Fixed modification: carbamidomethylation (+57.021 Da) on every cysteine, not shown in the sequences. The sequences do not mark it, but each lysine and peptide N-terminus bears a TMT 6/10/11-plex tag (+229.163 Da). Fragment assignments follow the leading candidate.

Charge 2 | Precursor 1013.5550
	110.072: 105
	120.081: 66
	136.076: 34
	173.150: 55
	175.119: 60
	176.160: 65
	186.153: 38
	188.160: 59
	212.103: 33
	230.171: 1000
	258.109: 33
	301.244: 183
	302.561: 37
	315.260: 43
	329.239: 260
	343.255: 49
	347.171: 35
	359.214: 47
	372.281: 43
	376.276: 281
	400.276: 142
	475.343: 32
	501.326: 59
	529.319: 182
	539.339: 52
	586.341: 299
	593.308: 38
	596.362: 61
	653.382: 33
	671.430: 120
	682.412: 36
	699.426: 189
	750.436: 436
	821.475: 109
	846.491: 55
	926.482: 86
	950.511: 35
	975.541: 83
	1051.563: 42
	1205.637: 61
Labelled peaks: y1 +K 376.276, y2 +Y 539.339, y3 +G 596.362, y4 +G 653.382, y5 +P 750.436, y6 +A 821.475, y7 +E 950.511, y8 +T 1051.563, b1 +V 329.239, b2 +A 400.276, b3 +E 529.319, b4 +G 586.341, b5 +I 699.426, b6 +F 846.491, b7 +E 975.541, b9 +TE 1205.637, a1 301.244, a2 372.281, a3 501.326, a5 671.430, internal PGG 212.103, internal AEG 258.109, Imm-F 120.081, Imm-Y 136.076, whole tag 230.171
Best match: VAEGIFETEAPGGYK
Probability: 99%
Bonds covered: 14 of 14 | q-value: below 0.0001 | From protein: Glyoxalase domain-containing protein 4 (Glod4, Q9CPV4) | Position in protein: 110-124 | Taxon: Mus musculus | Residues whose order the peaks leave open: none

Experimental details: This sample is of Mus musculus origin. Sample details: material: skeletal muscle. The digestion used trypsin. Recorded on Q Exactive HF.